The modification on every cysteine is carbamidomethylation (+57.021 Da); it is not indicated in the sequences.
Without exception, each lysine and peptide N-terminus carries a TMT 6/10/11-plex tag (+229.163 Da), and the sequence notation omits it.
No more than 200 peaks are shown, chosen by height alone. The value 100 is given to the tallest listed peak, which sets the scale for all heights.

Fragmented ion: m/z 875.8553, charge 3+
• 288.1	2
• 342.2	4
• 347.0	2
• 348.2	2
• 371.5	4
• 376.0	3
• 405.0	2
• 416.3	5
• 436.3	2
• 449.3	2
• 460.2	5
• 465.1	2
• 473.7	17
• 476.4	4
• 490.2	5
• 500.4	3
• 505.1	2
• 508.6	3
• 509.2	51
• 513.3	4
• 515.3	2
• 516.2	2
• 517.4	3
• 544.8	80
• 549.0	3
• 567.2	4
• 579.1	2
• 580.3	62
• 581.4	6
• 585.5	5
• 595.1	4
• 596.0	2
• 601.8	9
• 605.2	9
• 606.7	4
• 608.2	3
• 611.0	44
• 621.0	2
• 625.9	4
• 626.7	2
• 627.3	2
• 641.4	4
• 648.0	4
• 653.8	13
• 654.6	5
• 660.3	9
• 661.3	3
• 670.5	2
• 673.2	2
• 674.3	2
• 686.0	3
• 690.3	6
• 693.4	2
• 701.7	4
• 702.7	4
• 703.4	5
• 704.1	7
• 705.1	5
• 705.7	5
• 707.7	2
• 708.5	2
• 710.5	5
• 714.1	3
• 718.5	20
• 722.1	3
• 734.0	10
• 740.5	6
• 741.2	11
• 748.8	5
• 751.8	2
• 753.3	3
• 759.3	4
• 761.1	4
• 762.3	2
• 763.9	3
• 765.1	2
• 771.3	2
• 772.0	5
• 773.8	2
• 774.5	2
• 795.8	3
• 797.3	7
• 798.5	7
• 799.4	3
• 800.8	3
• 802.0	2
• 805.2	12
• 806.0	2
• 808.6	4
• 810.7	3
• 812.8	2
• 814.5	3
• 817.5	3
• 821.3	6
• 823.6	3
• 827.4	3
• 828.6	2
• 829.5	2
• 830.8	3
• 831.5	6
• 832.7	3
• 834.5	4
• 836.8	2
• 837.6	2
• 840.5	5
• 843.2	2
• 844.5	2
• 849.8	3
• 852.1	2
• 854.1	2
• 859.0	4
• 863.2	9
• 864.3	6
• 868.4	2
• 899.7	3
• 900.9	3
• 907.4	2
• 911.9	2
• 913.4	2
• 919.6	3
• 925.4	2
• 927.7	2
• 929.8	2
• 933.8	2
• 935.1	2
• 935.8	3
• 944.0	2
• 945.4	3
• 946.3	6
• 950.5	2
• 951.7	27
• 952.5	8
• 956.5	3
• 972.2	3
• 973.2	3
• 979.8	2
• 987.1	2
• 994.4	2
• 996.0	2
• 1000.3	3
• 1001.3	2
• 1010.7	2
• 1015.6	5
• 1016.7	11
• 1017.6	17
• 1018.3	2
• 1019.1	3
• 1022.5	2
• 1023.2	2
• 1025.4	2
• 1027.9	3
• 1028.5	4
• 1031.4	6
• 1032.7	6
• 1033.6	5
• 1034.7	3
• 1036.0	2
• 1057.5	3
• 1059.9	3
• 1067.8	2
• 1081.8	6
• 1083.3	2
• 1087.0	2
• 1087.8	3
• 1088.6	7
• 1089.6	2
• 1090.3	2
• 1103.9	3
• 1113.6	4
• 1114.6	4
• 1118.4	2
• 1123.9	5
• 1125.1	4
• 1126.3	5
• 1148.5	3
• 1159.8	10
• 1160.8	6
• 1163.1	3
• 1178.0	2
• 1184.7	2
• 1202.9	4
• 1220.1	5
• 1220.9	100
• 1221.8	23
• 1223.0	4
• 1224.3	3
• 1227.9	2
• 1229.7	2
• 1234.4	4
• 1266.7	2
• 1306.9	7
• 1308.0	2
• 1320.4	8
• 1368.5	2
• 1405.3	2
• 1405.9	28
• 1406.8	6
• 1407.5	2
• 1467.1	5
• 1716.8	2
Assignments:
951.7 → y6
1220.9 → y9 +PTA
611.0 → y9++
660.3 → y10++ +V
734.0 → y11++ +F
805.2 → y13++ +AA
605.2 → b3 +YLV
718.5 → b4 +L
1017.6 → b7 +LDA
544.8 → b8++ +A
1159.8 → b9 +A
580.3 → b9++
1306.9 → b10 +F
653.8 → b10++
1405.9 → b11 +V
952.5 → y6 M+1
1160.8 → b9 M+1
1221.8 → y9 M+1
1308.0 → b10 M+1
1406.8 → b11 M+1
Call: YLVLLDAAAFVPTAPLDLHK
Assignment confidence: almost certain
PTMs: only the fixed ones | Formula: C120[13C]8H203N25[15N]2O31 | Monoisotopic mass: 2624.5347 Da | Mass error: +3.6 ppm | Source protein: Molybdenum cofactor sulfurase (PAPYR_1951, A0ABQ8USH1) | Precursor neutral mass: 2624.544 Da

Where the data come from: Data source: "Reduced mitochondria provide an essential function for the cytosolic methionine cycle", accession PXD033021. Biological source: Paratrimastix pyriformis. Experimental condition: material: cells; tmt channels: differential centrifugation subcellular fractions (LOPIT). Digestion was done with trypsin. The measurements used Orbitrap Fusion as the mass spectrometer and CID for fragmentation. Fragment masses are of low resolution, good to about 0.5 m/z.